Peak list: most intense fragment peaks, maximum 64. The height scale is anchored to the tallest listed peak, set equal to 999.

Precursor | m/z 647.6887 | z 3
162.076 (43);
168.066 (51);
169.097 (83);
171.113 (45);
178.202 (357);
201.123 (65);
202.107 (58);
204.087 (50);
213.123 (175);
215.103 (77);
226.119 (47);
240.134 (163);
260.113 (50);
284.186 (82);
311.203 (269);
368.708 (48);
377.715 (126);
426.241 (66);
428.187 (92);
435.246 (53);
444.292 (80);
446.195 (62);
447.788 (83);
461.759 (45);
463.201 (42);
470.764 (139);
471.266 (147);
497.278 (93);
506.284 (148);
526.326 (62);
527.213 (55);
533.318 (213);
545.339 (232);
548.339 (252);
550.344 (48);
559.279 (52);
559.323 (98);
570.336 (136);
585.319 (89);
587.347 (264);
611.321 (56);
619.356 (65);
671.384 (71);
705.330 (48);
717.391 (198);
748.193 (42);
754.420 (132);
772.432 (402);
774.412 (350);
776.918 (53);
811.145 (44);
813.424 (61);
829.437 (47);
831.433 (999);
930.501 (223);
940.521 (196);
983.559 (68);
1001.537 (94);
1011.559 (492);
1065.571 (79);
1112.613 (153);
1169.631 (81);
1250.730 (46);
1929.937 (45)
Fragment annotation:
169.097 → internal-PA
171.113 → internal-AV
201.123 → internal-SL
215.103 → internal-DV
240.134 → internal-PAA
377.715 → b7-18^2+
426.241 → b8-18^2+
435.246 → b8^2+
444.292 → y4
461.759 → b9-18^2+
470.764 → b9^2+
471.266 → b4
497.278 → b10-18^2+
506.284 → b10^2+
559.323 → y5
570.336 → b5
585.319 → y13^2+
671.384 → b6
717.391 → y7
754.420 → b7-18
772.432 → b7
774.412 → y8
813.424 → y9-18
831.433 → y9
930.501 → y10
940.521 → b9
983.559 → a10
1001.537 → y11
1011.559 → b10
1169.631 → y13
Likeliest peptide: RNSLVTTPAAVGGASDVARV (secure, 99%)
Formula: C81H141N27O28; Monoisotopic mass: 1940.0439 Da; Mass error: +0.2 ppm; Intensity explained: 60%; Backbone bonds with an ion: 12 of 19; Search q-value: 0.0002; Source protein: Molybdopterin synthase catalytic subunit (LOC112290108, A9S6R9); Residues: 147-166

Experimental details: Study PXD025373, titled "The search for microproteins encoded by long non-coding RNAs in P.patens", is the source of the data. Biological source: Physcomitrium patens. Sample conditions: material: gametophore; extract: endogenous peptides. Was there a digestion step? No, the peptides were measured without protease treatment. Acquisition details: instrument Q Exactive HF, fragmentation HCD.